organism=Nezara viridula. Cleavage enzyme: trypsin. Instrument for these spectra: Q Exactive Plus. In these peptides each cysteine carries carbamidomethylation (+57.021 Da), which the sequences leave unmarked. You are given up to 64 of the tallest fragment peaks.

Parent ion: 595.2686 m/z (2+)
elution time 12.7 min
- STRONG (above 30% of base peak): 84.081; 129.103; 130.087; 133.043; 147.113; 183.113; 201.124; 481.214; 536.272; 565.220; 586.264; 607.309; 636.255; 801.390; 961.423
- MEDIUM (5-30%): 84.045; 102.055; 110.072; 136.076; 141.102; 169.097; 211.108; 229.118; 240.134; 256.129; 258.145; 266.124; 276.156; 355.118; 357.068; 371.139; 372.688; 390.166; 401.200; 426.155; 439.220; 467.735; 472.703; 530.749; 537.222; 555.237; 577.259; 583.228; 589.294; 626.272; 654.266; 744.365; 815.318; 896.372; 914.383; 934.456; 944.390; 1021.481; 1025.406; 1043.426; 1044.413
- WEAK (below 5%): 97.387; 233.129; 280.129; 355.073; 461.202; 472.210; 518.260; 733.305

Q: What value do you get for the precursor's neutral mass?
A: 1188.523 Da, from (m/z − 1.00728) × 2.

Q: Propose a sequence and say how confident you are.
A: EVCGHAPYEK 99%

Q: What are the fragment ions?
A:
mz,ion
147.113,y1
276.156,y2
439.220,y3
536.272,y4
607.309,y5
744.365,y6
372.688,y6^2+
801.390,y7
401.200,y7^2+
961.423,y8
481.214,y8^2+
530.749,y9^2+
229.118,b2
583.228,b5
654.266,b6
914.383,b8
1043.426,b9
129.103,y1-H2O
130.087,y1-NH3
258.145,y2-H2O
518.260,y4-H2O
589.294,y5-H2O
944.390,y8-NH3
472.210,y8-H2O^2+
472.703,y8-NH3^2+
211.108,b2-H2O
371.139,b3-H2O
565.220,b5-H2O
636.255,b6-H2O
733.305,b7-H2O
896.372,b8-H2O
102.055,a1
201.124,a2
555.237,a5
626.272,a6
586.264,parent-H2O^2+
141.102,int AP-CO
169.097,int AP
266.124,int GHA
355.118,int CGH
390.166,int PYE
426.155,int CGHA
461.202,int APYE
84.045,imm(E-H2O)
84.081,imm(K-NH3)
110.072,imm(H)
133.043,imm(C(cam))
136.076,imm(Y)

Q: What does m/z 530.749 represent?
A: For m/z 530.749, the assignment is y9^2+: the last 9 residues (VCGHAPYEK), charge 2+.